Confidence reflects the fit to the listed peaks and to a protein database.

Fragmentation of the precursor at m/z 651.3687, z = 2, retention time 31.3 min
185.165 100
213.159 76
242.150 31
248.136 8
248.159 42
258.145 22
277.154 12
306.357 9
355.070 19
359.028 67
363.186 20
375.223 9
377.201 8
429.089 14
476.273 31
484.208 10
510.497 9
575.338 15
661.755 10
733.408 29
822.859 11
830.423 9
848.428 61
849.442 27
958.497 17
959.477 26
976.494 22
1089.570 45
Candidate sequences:
- LVLQDGTVLDTK | almost certain, 99%
Formula: C57H100N14O20
Theoretical neutral mass: 1300.7238 Da
Mass error: -0.8 ppm
Intensity explained: 72%
Precursor neutral mass: 1300.723 Da
Labelled peaks: a2 (185.165) | b2 (213.159) | y8 (848.428) | y10 (1089.570) | y2 (248.159) | y4 (476.273) | int LQ (242.150) | y7 (733.408) | y9-NH3 (959.477) | y9 (976.494) | int GTV (258.145) | y3 (363.186) | y9-H2O (958.497) | y5 (575.338) | y8-H2O (830.423)

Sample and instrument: Peptides were produced with trypsin as the protease. Run on Q Exactive HF, fragmented with HCD.